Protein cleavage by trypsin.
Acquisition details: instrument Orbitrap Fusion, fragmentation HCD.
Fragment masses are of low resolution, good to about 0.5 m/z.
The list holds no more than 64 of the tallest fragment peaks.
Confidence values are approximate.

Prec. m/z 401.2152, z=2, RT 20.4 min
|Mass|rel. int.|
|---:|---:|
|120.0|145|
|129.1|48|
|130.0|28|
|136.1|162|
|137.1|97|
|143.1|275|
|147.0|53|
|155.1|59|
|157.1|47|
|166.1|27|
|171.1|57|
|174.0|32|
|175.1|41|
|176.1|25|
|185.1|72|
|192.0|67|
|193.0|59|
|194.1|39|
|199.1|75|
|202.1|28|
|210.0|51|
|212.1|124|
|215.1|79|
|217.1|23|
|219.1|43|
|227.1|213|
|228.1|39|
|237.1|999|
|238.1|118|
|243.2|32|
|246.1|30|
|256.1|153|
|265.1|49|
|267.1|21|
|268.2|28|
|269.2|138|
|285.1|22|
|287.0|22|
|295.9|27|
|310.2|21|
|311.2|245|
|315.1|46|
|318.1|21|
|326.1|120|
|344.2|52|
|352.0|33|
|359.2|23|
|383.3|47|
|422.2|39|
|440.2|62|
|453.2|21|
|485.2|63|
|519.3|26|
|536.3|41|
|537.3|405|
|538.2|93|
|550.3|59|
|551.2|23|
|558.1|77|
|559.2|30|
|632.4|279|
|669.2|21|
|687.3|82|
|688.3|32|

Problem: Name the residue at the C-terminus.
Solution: Residue: lysine (K).

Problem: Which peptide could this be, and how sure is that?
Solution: TYPEVGK(+8)
Certainty: very strong

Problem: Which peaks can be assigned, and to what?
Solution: 136.1 (immonium Y) | 155.1 (y1) | 212.1 (y2) | 237.1 (a2) | 265.1 (b2) | 269.2 (y5++) | 311.2 (y3) | 422.2 (y4-H2O) | 440.2 (y4) | 519.3 (y5-H2O) | 537.3 (y5) | 538.2 (y5 iso1)